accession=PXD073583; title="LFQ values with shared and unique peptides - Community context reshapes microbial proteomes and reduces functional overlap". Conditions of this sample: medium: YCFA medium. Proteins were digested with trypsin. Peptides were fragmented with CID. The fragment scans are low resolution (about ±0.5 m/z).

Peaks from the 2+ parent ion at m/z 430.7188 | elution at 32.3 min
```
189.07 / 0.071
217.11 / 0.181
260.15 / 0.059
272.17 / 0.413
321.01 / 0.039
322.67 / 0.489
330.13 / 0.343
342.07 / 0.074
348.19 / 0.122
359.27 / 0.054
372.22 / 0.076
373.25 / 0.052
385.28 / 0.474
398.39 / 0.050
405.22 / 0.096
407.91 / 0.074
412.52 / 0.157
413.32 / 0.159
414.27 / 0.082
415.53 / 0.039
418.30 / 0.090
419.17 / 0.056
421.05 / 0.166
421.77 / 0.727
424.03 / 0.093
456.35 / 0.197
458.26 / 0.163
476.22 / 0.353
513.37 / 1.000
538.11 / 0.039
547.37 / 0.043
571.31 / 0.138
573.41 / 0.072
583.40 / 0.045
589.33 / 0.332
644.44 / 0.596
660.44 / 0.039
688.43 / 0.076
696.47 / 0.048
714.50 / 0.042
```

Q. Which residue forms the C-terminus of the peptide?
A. Arginine, i.e. R.

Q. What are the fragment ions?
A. y(5) = 513.37; precursor-H2O++ = 421.77; y(6) = 644.44; y(6)++ = 322.67; y(3) = 385.28; y(2) = 272.17; b(5) = 476.22; b(3)-H2O = 330.13; b(6) = 589.33; y(4) = 456.35; b(2) = 217.11; b(5)-H2O = 458.26; b(6)-H2O = 571.31; b(3) = 348.19; b(4) = 405.22; a(2) = 189.07

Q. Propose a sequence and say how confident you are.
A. DTMGAIPR (prob. 99%)

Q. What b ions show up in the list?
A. b2, b3, b4, b5 and b6.